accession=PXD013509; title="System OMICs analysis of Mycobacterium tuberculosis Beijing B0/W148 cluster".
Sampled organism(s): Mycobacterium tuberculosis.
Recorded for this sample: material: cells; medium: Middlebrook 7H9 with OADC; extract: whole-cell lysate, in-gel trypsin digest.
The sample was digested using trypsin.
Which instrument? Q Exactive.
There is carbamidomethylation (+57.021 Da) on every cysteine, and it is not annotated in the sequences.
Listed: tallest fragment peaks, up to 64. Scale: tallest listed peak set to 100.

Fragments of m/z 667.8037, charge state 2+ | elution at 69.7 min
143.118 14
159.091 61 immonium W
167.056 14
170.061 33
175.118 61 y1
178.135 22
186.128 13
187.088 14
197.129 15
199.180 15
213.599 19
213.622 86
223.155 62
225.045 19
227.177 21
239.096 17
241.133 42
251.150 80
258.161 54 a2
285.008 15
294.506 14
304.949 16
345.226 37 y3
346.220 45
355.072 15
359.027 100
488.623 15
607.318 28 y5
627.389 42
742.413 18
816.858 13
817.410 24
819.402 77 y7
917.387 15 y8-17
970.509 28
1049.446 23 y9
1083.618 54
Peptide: WVDDPDFDLGR
Estimated confidence: 0.99
Lower-ranked matches: none
Mods: none; Chemical formula: C60H83N15O20; Error: -0.8 ppm; Matched intensity: 29%; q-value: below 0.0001; Protein: Probable diacyglycerol O-acyltransferase tgs1 (tgs1, P9WKC9); Protein positions: 71-81; Taxon: Mycobacterium tuberculosis; Precursor neutral mass: 1333.593 Da